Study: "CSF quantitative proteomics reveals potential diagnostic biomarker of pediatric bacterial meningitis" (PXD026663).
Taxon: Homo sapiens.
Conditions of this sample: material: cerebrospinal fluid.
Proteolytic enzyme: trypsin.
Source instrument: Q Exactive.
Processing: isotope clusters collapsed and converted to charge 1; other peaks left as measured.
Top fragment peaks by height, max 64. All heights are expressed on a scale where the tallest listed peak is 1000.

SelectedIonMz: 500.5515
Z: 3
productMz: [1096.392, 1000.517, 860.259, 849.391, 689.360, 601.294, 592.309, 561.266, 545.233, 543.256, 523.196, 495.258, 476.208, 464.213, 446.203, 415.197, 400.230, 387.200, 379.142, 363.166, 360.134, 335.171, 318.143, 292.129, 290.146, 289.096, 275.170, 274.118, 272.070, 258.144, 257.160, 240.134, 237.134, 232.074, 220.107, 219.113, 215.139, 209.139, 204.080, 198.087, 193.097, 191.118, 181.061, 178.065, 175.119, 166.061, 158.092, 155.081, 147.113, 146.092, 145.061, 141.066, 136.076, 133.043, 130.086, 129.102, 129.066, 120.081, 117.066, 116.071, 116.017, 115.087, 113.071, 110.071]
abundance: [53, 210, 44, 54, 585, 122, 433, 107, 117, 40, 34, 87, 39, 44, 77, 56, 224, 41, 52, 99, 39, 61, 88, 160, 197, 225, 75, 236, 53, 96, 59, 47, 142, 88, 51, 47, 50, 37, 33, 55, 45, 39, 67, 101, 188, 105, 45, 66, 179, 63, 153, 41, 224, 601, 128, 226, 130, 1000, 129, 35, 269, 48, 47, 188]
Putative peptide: GSFAC(cam)QC(cam)PPGYQK - 0.99
Modifications: carbamidomethylation on C5 and carbamidomethylation on C7
Matched intensity: 65%
Cleavages seen: 10 of 12
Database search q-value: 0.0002
From protein: EGF-containing fibulin-like extracellular matrix protein 1 (EFEMP1, Q12805)
Location: 195-207
Neutral mass: 1498.633 Da
Residues the ladder does not order: G1-S2, G10-Y11
Fragment ions:
- a2, 117.066
- F immonium, 120.081
- y1-H2O, 129.102
- y1-NH3, 130.086
- C(cam) immonium, 133.043
- Y immonium, 136.076
- b2, 145.061
- y1, 147.113
- int. PG, 155.081
- int. FA-CO, 191.118
- int. AC(cam)-CO, 204.080
- int. FA, 219.113
- int. AC(cam), 232.074
- y2-H2O, 257.160
- y2-NH3, 258.144
- b3-H2O, 274.118
- y2, 275.170
- int. C(cam)Q, 289.096
- b3, 292.129
- int. PGY, 318.143
- a4, 335.171
- int. AC(cam)Q, 360.134
- b4, 363.166
- int. FAC(cam), 379.142
- int. PPGY, 415.197
- int. PGYQ, 446.203
- y4, 495.258
- b5, 523.196
- int. PPGYQ, 543.256
- y5, 592.309
- y6, 689.360
- y7, 849.391